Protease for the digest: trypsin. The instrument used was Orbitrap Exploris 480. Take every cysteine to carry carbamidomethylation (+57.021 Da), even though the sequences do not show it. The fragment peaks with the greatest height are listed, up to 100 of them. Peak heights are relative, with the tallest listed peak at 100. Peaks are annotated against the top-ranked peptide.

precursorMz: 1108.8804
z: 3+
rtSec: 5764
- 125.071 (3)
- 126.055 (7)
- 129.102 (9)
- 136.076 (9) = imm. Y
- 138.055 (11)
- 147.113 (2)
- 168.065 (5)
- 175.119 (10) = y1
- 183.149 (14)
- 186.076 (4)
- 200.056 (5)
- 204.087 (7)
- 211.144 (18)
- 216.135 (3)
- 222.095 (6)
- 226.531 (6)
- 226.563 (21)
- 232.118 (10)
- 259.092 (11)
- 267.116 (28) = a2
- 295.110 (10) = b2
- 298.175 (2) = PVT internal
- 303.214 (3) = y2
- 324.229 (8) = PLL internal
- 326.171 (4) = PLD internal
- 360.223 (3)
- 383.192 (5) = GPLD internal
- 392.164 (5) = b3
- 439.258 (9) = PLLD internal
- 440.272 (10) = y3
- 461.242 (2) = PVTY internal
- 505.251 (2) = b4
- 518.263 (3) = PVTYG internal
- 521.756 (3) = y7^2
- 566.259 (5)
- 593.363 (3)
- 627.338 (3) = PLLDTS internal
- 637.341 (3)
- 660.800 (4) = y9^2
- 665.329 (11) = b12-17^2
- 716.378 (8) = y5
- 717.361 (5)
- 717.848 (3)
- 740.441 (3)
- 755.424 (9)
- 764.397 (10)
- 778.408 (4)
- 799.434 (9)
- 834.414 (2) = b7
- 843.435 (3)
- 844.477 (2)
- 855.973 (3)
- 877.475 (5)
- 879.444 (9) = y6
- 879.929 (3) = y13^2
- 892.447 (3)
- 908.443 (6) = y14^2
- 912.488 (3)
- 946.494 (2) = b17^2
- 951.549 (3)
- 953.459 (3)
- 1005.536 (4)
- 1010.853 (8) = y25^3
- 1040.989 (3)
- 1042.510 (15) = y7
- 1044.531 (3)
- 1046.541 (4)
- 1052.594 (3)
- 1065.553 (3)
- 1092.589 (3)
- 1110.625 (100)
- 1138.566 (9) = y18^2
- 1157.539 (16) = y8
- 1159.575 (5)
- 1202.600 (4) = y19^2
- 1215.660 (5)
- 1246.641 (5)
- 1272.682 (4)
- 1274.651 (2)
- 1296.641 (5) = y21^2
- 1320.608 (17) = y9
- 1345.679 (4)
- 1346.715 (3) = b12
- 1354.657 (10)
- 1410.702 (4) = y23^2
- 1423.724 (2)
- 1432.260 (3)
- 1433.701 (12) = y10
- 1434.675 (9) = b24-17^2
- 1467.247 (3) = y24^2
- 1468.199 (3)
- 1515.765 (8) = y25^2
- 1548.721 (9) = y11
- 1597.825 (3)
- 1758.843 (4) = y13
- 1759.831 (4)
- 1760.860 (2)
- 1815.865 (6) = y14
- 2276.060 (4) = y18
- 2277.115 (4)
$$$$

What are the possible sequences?
MYPLLDTSKPVTYGPLDLYDYYFEHKR
Certainty: 99%
Also possible: -